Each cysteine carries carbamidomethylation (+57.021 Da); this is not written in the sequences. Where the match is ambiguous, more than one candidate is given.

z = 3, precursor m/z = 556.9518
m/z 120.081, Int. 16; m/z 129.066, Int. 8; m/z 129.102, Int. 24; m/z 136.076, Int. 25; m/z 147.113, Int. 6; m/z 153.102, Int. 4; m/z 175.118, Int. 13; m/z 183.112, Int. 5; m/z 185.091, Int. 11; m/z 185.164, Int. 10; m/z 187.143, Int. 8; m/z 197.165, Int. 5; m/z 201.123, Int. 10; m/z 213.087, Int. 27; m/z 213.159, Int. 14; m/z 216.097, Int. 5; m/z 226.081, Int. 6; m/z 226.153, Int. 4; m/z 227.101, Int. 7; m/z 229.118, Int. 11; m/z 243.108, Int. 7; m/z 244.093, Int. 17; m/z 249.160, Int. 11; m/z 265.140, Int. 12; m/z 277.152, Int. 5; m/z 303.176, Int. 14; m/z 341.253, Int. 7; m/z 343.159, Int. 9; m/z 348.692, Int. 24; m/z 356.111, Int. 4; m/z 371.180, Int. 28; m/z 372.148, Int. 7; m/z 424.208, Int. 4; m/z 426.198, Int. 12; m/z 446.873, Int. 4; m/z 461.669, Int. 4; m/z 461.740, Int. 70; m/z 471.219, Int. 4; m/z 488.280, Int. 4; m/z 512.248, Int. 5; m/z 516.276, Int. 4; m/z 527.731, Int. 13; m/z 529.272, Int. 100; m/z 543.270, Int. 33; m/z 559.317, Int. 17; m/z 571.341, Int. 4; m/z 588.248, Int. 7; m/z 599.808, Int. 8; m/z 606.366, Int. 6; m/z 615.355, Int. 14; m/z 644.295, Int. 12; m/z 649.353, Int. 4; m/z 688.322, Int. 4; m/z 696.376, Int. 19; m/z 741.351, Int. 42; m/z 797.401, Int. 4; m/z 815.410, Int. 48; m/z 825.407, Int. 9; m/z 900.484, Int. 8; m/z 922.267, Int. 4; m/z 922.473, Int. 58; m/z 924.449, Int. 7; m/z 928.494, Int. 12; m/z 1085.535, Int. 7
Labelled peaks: 175.118 = y1, 488.280 = y4, 559.317 = y5, 696.376 = y6, 348.692 = y6²⁺, 922.473 = y8, 461.740 = y8²⁺, 1085.535 = y9, 543.270 = y9²⁺, 599.808 = y10²⁺, 649.353 = y11²⁺, 129.066 = b2, 243.108 = b3, 372.148 = b4, 471.219 = b5, 797.401 = y14-H2O²⁺, 226.081 = b3-NH3, 343.159 = int. NEV, 136.076 = immonium Y
Interpretation: GANEVLYPEHAEALR (99%)
Modified residues: none; Monoisotopic mass: 1667.8267 Da; Precursor mass error: +4.1 ppm; Share of listed intensity explained: 36%; Bonds covered: 10 of 14; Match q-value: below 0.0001; Stretches of unproven order: G1-A2, P8-E9, E12-L14
Probable co-eluting peptide: KVLTEEDLPDPEQR (3+, m/z 556.95): 303.176 = y2, 341.253 = b3, 529.272 = y4, 571.341 = b5, 644.295 = y5, 741.351 = y6, 815.410 = b7, 928.494 = b8

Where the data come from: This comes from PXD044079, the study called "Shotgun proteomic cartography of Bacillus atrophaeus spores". Material from Bacillus atrophaeus ATCC 9372 was analysed. Conditions of this sample: strain: ATCC 9372; material: spores; extract: SDS-PAGE single band, trypsin digest. Digested with trypsin. Measured on Q Exactive HF.